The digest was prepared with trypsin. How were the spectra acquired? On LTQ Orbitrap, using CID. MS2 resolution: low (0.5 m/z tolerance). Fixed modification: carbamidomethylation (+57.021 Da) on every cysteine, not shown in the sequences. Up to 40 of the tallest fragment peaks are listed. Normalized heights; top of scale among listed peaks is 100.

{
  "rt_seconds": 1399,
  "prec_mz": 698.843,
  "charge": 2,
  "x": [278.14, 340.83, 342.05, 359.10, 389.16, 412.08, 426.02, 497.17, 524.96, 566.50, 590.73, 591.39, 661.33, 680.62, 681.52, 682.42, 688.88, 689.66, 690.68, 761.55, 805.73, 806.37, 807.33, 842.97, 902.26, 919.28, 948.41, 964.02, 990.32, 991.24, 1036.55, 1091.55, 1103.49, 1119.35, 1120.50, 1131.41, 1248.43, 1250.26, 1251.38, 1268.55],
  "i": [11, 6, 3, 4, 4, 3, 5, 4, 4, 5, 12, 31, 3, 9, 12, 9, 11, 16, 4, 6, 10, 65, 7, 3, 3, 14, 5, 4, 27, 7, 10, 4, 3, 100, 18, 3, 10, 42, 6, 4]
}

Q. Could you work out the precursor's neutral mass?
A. In daltons, 1395.671, from (m/z − 1.00728) × 2.

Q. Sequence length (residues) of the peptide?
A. It contains 11 residues.

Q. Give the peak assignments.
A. 1119.35: b9; 806.37: b6; 1250.26: b10; 591.39: y5; 990.32: b8; 689.66: parent-H2O++; 919.28: b7; 278.14: y2; 991.24: b8 M+1; 807.33: b6 M+1; 1251.38: b10 M+1; 1091.55: a9; 389.16: y3-H2O; 902.26: b7-NH3; 1103.49: y9-NH3

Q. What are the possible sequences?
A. YIREEDLAEMK
Confidence: high, 99%

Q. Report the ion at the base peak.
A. For m/z 1119.35, the assignment is b9: the first 9 residues (YIREEDLAE), charge 1+.